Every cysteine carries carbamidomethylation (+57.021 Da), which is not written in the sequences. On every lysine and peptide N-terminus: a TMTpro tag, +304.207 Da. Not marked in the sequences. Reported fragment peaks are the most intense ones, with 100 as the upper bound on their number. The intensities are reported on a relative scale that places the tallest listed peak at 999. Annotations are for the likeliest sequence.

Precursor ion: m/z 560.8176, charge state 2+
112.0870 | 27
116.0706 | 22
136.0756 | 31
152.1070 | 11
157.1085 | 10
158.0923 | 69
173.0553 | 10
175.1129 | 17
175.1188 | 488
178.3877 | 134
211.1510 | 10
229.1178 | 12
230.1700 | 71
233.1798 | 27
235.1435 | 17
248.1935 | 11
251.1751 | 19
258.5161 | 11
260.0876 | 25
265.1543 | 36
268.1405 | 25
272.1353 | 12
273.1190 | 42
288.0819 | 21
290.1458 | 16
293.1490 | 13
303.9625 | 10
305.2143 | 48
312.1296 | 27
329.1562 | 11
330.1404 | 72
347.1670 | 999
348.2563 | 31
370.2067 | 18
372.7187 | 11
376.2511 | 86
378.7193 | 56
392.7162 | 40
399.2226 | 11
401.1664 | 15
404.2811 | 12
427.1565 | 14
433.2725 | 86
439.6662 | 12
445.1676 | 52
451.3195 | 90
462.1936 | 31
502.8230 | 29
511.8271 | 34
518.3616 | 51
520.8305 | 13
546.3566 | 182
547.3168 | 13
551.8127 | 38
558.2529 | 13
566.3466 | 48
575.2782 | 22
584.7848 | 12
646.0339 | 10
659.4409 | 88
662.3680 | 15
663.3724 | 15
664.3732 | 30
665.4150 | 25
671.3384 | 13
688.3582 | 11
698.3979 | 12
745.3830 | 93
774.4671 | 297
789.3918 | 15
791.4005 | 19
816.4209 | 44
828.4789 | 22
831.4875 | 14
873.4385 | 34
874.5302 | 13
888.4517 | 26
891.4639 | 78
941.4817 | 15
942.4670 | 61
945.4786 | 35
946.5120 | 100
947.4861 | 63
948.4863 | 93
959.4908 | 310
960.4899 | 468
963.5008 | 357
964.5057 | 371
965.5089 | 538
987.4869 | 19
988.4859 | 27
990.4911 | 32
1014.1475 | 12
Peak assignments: 347.1670 y3, 175.1188 y1, 774.4671 b5, 546.3566 b3, 946.5120 b7, 745.3830 y7, 659.4409 b4, 433.2725 b2, 376.2511 b1, 330.1404 y3-17, 158.0923 y1-17, 445.1676 y4-17, 518.3616 a3, 305.2143 cleaved tag, 273.1190 y2-17, 551.8127 precursor-18(2+), 348.2563 a1, 462.1936 y4, 112.0870 immonium R-17, 575.2782 y5, 288.0819 int. DGD, 290.1458 y2, 401.1664 int. LDGD, 831.4875 b6, 558.2529 y5-17, 671.3384 y6-17, 229.1178 int. LD, 272.1353 y2-18, 688.3582 y6, 399.2226 int. GLLD, 329.1562 y3-18, 173.0553 int. DG, 157.1085 y1-18
Matches:
* AGLLDGDR (0.99)
Modified residues: only the fixed ones; Monoisotopic mass: 1119.6209 Da; Precursor mass error: -0.2 ppm; Share of listed intensity explained: 46%; Bonds covered: 7 of 7; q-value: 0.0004; Protein's organism: Mus musculus; Order taken from the database: none

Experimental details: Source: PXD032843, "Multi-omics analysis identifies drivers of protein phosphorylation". The sample analysed here came from Mus musculus. Urea lysis, reduction/alkylation, Lys-C/trypsin digestion, TMT16plex (heart, kidney) or TMT11plex (liver) labelling with pooled reference channel, Fe-NTA phosphopeptide enrichment; nanoLC on Orbitrap Eclipse/Lumos, SPS-MS3, FAIMS. Sample details: strain: Collaborative Cross strains (mixed in multiplex); material: kidney; treatment: fasted 6 hours; extract: Fe-NTA phosphopeptide enrichment; multiplexed samples: male and female mice of 58 Collaborative Cross strains plus pooled reference. For digestion, trypsin was used. Fragmentation = HCD.